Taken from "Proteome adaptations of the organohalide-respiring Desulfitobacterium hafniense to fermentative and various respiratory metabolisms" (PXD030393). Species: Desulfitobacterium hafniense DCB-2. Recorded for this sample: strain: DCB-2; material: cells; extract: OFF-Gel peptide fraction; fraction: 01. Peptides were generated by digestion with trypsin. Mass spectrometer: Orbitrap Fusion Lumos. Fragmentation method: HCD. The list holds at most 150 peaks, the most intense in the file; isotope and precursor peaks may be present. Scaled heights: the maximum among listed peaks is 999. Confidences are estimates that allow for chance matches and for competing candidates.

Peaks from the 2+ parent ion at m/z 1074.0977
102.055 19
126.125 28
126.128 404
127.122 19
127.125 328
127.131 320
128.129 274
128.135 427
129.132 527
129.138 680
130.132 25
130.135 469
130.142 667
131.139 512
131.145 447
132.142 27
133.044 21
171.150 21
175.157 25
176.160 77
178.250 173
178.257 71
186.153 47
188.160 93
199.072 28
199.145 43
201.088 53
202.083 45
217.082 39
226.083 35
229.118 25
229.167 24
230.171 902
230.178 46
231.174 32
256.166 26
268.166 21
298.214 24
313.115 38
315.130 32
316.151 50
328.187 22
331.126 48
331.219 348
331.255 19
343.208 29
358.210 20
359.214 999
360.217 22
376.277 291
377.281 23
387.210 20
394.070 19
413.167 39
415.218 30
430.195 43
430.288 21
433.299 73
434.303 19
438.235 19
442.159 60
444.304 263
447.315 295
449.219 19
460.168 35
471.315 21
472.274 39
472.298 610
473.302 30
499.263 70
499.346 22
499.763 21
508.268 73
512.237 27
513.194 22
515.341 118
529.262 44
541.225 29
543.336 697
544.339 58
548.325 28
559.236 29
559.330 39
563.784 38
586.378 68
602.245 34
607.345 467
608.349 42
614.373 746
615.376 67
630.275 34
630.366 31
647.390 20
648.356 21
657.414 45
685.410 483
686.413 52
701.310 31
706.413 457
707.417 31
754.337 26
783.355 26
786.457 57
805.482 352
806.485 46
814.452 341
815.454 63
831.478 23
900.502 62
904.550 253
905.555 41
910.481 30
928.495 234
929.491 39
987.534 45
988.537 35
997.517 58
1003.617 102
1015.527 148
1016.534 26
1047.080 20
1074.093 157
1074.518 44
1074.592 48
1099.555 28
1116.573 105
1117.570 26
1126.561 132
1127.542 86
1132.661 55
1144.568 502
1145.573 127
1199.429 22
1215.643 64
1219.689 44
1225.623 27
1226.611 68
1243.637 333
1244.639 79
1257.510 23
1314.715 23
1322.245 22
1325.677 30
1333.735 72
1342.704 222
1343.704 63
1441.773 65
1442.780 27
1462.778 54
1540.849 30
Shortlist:
- (+229.16)-EIAAAENSEVVVVC(+57.02)AK(+229.16) (0.99)
Modified residues: a TMT 6/10/11-plex tag on the N-terminus, carbamidomethylation on C14 and a TMT 6/10/11-plex tag on K16
Theoretical neutral mass: 2146.1710 Da
Error: +4.6 ppm
Explained intensity: 90%
Protein match: Ribosome-binding ATPase YchF (ychF, B8G0J5)
Taxon: Desulfitobacterium hafniense
Stretches of unproven order: none
Peaks accounted for:
immonium E: 102.055
tag reporter: 126.125
tag reporter: 126.128
tag reporter: 127.122
tag reporter: 127.125
tag reporter: 127.131
tag reporter: 128.129
tag reporter: 128.135
tag reporter: 129.132
tag reporter: 129.138
tag reporter: 130.132
tag reporter: 130.135
tag reporter: 130.142
tag reporter: 131.139
tag reporter: 131.145
tag reporter isotope: 132.142
immonium C(cam): 133.044
internal-VV-CO: 171.150
internal-SE-H2O: 199.072
internal-VV: 199.145
internal-AE: 201.088
internal-NS: 202.083
internal-SE: 217.082
internal-EV: 229.118
intact tag: 230.171
intact tag isotope: 231.174
internal-IAA: 256.166
internal-VVV: 298.214
internal-ENS-H2O: 313.115
internal-AEN: 315.130
internal-SEV: 316.151
internal-EVV: 328.187
internal-ENS: 331.126
a(1): 331.219
b(1): 359.214
b(1) isotope: 360.217
y(1): 376.277
y(1) isotope: 377.281
internal-SEVV: 415.218
internal-NSEV: 430.195
y(2)-NH3: 430.288
a(2): 444.304
y(2): 447.315
internal-ENSE: 460.168
b(2): 472.298
b(2) isotope: 473.302
a(3): 515.341
b(3): 543.336
b(3) isotope: 544.339
a(4): 586.378
y(3): 607.345
y(3) isotope: 608.349
b(4): 614.373
b(4) isotope: 615.376
a(5): 657.414
b(5): 685.410
b(5) isotope: 686.413
y(4): 706.413
y(4) isotope: 707.417
a(6): 786.457
y(5): 805.482
y(5) isotope: 806.485
b(6): 814.452
b(6) isotope: 815.454
a(7): 900.502
y(6): 904.550
y(6) isotope: 905.555
b(7)-H2O: 910.481
b(7): 928.495
b(7) isotope: 929.491
a(8): 987.534
a(8) isotope: 988.537
b(8)-H2O: 997.517
y(7): 1003.617
b(8): 1015.527
b(8) isotope: 1016.534
precursor 2+: 1074.093
precursor 2+ isotope: 1074.592
a(9): 1116.573
a(9) isotope: 1117.570
b(9)-H2O: 1126.561
b(9)-NH3: 1127.542
y(8): 1132.661
b(9): 1144.568
b(9) isotope: 1145.573
a(10): 1215.643
y(9): 1219.689
b(10)-H2O: 1225.623
b(10)-NH3: 1226.611
b(10): 1243.637
b(10) isotope: 1244.639
a(11): 1314.715
b(11)-NH3: 1325.677
y(10): 1333.735
b(11): 1342.704
b(11) isotope: 1343.704
b(12): 1441.773
b(12) isotope: 1442.780
y(11): 1462.778
b(13): 1540.849